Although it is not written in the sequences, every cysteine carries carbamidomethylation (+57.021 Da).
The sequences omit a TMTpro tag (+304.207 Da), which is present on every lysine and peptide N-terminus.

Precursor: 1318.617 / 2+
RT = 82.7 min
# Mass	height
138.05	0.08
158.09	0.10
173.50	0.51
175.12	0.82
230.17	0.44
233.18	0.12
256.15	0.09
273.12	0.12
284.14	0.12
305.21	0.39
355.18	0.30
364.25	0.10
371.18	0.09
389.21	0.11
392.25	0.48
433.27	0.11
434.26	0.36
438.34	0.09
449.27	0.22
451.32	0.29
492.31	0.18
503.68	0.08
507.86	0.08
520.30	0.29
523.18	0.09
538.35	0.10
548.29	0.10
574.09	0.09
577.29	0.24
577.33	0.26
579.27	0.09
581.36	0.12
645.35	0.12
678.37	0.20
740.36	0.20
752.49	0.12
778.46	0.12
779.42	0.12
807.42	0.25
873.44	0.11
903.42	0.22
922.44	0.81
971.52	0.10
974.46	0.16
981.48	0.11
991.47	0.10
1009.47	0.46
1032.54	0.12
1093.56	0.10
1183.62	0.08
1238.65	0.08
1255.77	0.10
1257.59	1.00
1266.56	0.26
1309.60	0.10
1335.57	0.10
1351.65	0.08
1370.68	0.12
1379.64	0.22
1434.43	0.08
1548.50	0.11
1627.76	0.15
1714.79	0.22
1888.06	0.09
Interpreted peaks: y1 +R = 175.12, y3 +VD = 389.21, y5 +ST = 577.29, y6 +Y = 740.36, y7 +Y = 903.42, y8 +A = 974.46, y10 +PW = 1257.59, y11 +I = 1370.68, y13 +PC = 1627.76, y14 +S = 1714.79, b1 +S = 392.25, b2 +G = 449.27, b3 +A = 520.30, b4 +G = 577.33, b5 +T = 678.37, b6 +E = 807.42, b7 +D = 922.44, b8 +S = 1009.47, b10 +PC = 1266.56, b11 +I = 1379.64, y1-17 = 158.09, y2-17 = 273.12, b8-18 = 991.47, a1 = 364.25, a3 = 492.31, a6 = 779.42, a8 = 981.48, a11 = 1351.65, parent-18(2+) = 1309.60, PW internal = 284.14, PWA internal = 355.18, PCI internal = 371.18, tag ion = 305.21
Sequence: SGAGTEDSPCIPWAYYSTVDR
Conf.: 99%
Other candidates: none found
Formula: C109[13C]7H171N27[15N]2O39S; Calculated monoisotopic mass: 2635.2185 Da; Matched intensity: 67%; Backbone bonds with an ion: 16 of 20; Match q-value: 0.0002; Protein: Ceruloplasmin (Cp, P13635); Residues: 859-879; Organism: Rattus norvegicus; Observed mass: 2635.219 Da; Order not shown by the fragments: P9-C10, P12-W13, S17-T18, V19-D20

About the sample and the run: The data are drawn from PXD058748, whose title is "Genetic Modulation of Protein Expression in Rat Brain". Sample: Rattus norvegicus. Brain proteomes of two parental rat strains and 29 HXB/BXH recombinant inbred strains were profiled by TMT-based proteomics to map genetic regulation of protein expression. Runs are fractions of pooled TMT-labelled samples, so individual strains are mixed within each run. Recorded for this sample: material: whole brain. Peptides were generated by digestion with trypsin. Fragment spectra were generated by HCD and measured on Orbitrap Fusion.